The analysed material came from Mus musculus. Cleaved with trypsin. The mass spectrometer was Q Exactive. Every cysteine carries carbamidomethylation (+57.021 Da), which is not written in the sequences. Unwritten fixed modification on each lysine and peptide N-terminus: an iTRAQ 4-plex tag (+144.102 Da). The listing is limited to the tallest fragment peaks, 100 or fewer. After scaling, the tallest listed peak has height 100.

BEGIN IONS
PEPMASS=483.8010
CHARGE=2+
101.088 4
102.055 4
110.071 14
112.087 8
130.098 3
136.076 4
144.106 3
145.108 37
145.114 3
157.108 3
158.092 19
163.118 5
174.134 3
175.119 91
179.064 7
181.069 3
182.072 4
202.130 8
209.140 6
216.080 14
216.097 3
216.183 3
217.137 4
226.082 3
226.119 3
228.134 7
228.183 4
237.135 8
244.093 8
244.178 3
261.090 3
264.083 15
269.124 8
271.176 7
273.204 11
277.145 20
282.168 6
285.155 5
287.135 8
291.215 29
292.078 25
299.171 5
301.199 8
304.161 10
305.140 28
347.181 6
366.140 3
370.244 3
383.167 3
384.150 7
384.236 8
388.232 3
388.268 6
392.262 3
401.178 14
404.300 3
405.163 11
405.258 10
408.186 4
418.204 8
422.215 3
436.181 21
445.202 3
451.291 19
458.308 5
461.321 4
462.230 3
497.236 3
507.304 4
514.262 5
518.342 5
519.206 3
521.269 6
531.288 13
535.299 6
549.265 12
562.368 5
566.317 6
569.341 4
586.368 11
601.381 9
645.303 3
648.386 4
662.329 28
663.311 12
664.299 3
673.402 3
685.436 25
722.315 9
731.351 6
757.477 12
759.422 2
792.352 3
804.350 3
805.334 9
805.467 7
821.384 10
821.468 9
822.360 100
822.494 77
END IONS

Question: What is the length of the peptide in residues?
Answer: Peptide length = 7 residues.

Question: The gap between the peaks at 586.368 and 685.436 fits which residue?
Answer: Gap 99.068: valine (V), residue mass 99.068.

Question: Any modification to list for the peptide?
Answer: None.

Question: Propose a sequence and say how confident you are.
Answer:
- HVQGILR	probable, 95%

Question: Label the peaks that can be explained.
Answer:
- 110.07: immonium H
- 112.09: immonium R-NH3
- 145.11: intact tag
- 157.11: y1-H2O
- 158.09: y1-NH3
- 175.12: y1
- 271.18: y2-NH3
- 282.17: b1
- 388.23: b6-NH3^2
- 458.31: y4
- 566.32: b4
- 569.34: y5-NH3
- 586.37: y5
- 685.44: y6

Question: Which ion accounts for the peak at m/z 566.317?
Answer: Peak m/z 566.317 -> b4: the first 4 residues (HVQG), charge 1+.

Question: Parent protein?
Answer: Small nuclear ribonucleoprotein G (Snrpg, P62309), residues 26 to 32.

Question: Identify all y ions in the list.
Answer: y1, y4, y5 and y6.